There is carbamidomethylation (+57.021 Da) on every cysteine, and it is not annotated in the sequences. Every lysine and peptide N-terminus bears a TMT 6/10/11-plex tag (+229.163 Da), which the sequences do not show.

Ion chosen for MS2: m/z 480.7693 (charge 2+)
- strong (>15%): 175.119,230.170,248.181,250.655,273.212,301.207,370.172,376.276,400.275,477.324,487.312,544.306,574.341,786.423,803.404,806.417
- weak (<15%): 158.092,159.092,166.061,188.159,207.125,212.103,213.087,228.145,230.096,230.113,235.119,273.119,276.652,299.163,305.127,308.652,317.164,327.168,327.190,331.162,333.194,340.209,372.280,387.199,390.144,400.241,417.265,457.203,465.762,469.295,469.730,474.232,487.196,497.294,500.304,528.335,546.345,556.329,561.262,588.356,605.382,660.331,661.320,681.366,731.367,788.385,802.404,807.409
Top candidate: AVSSPDR - 98%
Modified residues: only the fixed ones
Elemental formula: C37[13C]4H70N11[15N]O14
Share of listed intensity explained: 53%
Cleavages seen: 5 of 6
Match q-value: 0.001
Measured neutral mass: 959.524 Da
Order taken from the database: P5-D6
Peaks accounted for:
175.12  y1
387.20  y3
474.23  y4
561.26  y5
660.33  y6
301.21  b1
400.28  b2
487.31  b3
574.34  b4
786.42  b6
158.09  y1-NH3
273.12  y2-NH3
370.17  y3-NH3
457.20  y4-NH3
469.30  b3-H2O
556.33  b4-H2O
273.21  a1
372.28  a2
546.35  a4
213.09  PD internal
230.17  cleaved tag

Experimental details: Source species: Homo sapiens. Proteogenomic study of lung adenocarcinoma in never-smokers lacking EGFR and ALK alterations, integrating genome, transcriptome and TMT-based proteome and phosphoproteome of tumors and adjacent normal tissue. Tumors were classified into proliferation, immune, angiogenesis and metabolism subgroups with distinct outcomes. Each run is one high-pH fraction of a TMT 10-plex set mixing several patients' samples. Recorded for this sample: material: lung tissue; clinical group: never-smoker lung adenocarcinoma without EGFR or ALK alteration; extract: tryptic peptides, high-pH reversed-phase fraction, global proteome; fraction: 24. Peptides were produced with trypsin as the protease. Instrument and fragmentation method: Q Exactive, HCD.